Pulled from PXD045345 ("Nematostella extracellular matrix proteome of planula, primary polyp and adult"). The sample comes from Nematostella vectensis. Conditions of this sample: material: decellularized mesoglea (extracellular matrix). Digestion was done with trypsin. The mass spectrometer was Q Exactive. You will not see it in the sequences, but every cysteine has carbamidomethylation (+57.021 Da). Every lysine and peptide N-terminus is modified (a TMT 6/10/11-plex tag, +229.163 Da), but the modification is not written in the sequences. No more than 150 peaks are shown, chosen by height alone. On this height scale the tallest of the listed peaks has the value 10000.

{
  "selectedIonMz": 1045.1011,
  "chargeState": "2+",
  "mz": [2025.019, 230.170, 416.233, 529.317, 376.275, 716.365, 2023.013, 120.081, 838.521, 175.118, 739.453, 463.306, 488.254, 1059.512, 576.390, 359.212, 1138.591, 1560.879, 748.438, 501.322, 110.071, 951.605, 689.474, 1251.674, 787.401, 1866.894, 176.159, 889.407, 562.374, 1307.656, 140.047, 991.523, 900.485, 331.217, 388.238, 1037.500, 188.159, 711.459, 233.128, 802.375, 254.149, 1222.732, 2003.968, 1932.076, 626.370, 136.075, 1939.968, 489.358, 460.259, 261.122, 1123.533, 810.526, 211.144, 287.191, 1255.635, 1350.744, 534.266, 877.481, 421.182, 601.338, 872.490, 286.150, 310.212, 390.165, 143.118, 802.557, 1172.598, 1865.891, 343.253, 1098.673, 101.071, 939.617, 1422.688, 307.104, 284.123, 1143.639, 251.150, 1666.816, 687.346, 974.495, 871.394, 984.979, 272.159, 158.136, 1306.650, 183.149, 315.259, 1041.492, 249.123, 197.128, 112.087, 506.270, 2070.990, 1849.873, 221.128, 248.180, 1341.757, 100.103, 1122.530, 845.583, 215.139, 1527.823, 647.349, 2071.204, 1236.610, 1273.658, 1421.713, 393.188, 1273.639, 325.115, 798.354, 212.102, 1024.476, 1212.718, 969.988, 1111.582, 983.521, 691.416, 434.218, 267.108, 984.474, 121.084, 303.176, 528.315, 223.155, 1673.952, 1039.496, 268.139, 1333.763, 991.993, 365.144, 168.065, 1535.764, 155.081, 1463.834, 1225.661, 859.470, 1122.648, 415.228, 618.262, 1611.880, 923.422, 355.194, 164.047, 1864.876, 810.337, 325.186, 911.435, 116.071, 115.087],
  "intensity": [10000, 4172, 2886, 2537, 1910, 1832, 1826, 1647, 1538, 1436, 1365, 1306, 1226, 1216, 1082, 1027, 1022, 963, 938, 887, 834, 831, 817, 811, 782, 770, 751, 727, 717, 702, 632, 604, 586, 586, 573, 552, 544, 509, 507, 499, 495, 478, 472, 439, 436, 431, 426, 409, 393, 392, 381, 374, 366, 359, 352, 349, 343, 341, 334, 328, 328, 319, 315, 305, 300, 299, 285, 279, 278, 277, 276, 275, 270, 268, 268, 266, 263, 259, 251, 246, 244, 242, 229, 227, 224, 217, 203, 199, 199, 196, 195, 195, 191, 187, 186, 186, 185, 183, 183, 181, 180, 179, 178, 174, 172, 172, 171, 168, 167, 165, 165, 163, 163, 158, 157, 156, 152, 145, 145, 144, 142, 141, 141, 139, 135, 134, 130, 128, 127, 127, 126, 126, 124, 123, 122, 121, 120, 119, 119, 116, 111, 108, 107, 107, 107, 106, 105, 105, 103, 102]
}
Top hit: GELPLVIFNEGEVSK
How sure: 0.99
PTMs: only the fixed ones | Elemental formula: C90[13C]8H159N19[15N]2O28 | Precursor error: +0.2 ppm | Explained intensity: 37% | Backbone bonds with an ion: 14 of 14 | Taxon: Nematostella vectensis | Observed mass: 2088.188 Da | Order not shown by the fragments: none
Peak identities:
F immonium	120.08
F immonium M+1	121.08
cleaved tag	230.17
b1+	287.19
int(PLV)	310.21
y1+	376.28
a2+	388.24
b2+	416.23
y2+	463.31
a3+	501.32
b3+	529.32
y3+	562.37
b4+	626.37
y4+	691.42
a5+	711.46
b5+	739.45
y5+	748.44
a6+	810.53
b6+	838.52
y6-H2O+	859.47
y6+	877.48
b7+	951.61
y7-NH3+	974.50
y7+	991.52
b8+	1098.67
y8+	1138.59
b9+	1212.72
y9+	1251.67
b10+	1341.76
y10+	1350.74
y11+	1463.83
b12+	1527.82
y12+	1560.88
y13+	1673.95